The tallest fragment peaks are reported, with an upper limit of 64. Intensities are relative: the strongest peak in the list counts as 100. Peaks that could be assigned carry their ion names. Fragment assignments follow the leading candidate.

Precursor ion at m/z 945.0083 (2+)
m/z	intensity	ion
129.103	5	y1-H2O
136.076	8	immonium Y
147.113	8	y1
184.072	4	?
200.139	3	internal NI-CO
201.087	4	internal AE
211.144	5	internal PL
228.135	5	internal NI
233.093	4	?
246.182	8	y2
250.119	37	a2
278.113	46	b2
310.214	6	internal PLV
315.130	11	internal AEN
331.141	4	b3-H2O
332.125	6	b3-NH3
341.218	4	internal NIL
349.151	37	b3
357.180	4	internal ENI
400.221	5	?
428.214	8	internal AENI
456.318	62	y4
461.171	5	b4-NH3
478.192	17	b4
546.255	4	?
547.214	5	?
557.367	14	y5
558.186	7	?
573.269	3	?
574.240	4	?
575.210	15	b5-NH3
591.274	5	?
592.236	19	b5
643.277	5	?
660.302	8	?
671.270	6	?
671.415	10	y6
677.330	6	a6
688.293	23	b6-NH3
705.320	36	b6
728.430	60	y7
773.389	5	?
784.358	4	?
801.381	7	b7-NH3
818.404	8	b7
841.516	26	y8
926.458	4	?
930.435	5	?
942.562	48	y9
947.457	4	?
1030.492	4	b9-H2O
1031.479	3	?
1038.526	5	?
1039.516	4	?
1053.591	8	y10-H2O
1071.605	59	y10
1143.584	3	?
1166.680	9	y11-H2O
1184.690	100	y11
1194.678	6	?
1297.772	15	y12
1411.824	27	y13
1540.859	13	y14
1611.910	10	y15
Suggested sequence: NYAENILETIGNTPLVK [99%]
Elemental formula: C84H137N21O28
Theoretical neutral mass: 1887.9942 Da
Matched intensity: 89%
Cleavages seen: 14 of 16
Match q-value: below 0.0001
Source protein: Cysteine synthase (Celly_2204, F0RFQ0)
Protein's organism: Cellulophaga lytica

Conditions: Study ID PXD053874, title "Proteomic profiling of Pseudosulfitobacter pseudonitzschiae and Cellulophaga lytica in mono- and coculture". The study's record names Cellulophaga lytica and Pseudosulfitobacter pseudonitzschiae. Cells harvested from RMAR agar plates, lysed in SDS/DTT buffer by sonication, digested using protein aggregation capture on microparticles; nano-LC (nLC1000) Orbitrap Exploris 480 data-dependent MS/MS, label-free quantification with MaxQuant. Sample conditions: material: cells from agar colonies; medium: RMAR agar (1.2% agar). For digestion, trypsin was used. The spectra come from Orbitrap Exploris 480, and fragmentation was by HCD.